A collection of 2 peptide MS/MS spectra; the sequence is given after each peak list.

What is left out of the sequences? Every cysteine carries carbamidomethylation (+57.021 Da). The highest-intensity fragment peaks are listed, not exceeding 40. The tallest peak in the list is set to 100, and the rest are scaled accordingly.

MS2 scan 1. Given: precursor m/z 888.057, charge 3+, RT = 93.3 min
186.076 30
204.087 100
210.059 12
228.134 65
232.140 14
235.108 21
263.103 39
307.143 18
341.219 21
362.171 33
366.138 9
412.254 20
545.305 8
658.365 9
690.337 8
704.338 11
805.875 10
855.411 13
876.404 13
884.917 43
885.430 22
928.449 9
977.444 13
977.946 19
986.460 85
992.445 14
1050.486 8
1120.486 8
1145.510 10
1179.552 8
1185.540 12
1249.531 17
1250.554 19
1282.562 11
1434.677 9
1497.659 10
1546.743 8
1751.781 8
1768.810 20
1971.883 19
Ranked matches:
* DFVLNTHYN[+892.3172]GTSLCK as its M+1 isotope: 90%
Share of listed intensity explained: 55% | Order taken from the database: D1-F2, L4-L13, C14-K15
Peak identities:
mz,ion
186.076,oxonium HexNAc-H2O
204.087,oxonium HexNAc
228.134,int. LN
235.108,a2
263.103,b2
307.143,y2
362.171,b3
366.138,oxonium HexHexNAc
704.338,y12²⁺
884.917,Y0²⁺
986.460,Y1²⁺

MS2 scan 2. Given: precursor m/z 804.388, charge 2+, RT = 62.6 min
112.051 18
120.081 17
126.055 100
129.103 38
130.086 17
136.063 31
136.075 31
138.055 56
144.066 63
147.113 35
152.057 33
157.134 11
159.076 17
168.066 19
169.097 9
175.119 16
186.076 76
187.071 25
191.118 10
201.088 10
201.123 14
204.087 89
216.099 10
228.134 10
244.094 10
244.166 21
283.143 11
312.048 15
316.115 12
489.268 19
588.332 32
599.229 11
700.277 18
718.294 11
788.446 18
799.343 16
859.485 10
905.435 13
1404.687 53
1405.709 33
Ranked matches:
* DAEETATVVQVDK + O-linked sugar of composition HexNAc1 (+203.079 Da) (site open): 90%
Peak identities:
mz,ion
129.103,y1-H2O
130.086,y1-NH3
138.055,oxonium HexNAc fragment
144.066,oxonium HexNAc fragment
147.113,y1
159.076,a2
168.066,oxonium HexNAc-2H2O
186.076,oxonium HexNAc-H2O
187.071,b2
201.088,int. AE
201.123,int. TV
204.087,oxonium HexNAc
228.134,int. VQ
316.115,b3
489.268,y4
588.332,y5
599.229,b6-H2O
700.277,b7-H2O
718.294,b7
788.446,y7
799.343,b8-H2O
859.485,y8
1404.687,Y0

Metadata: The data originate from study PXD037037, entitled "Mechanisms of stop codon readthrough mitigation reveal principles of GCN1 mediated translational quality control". Species in the dataset: Caenorhabditis elegans and Homo sapiens. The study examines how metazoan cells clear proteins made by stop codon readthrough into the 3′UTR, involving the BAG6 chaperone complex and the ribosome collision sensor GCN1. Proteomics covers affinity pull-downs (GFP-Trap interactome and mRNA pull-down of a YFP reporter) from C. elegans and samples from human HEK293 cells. For digestion, trypsin was used. For these measurements the instrument was Q Exactive HF and fragmentation was done by HCD.